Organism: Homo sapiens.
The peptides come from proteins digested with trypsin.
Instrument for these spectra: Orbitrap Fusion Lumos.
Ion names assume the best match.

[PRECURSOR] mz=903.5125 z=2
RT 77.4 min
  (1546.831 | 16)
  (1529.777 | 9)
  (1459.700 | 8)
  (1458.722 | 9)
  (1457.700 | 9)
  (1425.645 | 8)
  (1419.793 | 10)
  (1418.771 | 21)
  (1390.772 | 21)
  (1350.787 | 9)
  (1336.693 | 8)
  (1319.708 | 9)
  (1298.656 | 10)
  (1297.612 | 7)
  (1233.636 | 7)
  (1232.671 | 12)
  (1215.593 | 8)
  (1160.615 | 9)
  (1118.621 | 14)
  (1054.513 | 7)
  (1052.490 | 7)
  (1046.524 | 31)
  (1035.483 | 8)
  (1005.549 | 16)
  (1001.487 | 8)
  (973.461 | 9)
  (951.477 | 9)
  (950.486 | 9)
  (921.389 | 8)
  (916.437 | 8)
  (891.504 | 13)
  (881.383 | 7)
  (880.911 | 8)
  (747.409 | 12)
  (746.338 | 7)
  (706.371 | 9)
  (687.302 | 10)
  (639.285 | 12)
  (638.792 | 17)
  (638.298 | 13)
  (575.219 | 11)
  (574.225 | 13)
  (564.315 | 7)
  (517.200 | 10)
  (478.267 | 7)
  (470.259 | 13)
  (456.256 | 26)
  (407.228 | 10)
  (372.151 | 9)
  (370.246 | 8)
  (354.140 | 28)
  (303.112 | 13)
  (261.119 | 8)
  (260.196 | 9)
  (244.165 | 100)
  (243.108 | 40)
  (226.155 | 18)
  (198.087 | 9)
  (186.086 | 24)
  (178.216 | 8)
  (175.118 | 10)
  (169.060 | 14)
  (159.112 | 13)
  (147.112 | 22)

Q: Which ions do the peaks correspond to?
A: 147.112 [y1], 260.196 [y2], 1350.787 [y12], 456.256 [b4], 891.504 [b8], 1005.549 [b9], 1118.621 [b10], 1232.671 [b11], 1319.708 [b12], 1418.771 [b13], 1546.831 [b14], 370.246 [y3-H2O], 169.060 [b2-H2O], 1390.772 [a13]

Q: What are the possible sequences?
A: DALRPPLQNINSVQLK (confidence 0.99)

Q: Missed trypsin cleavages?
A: The peptide contains none.

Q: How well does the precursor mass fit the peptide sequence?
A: Compared with the calculated m/z (903.5152), the error amounts to -3.0 ppm.

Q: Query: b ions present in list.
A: b4, b8, b9, b10, b11, b12, b13 and b14.

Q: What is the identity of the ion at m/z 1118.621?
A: The ion b10 accounts for m/z 1118.621: the first 10 residues (DALRPPLQNI), charge 1+.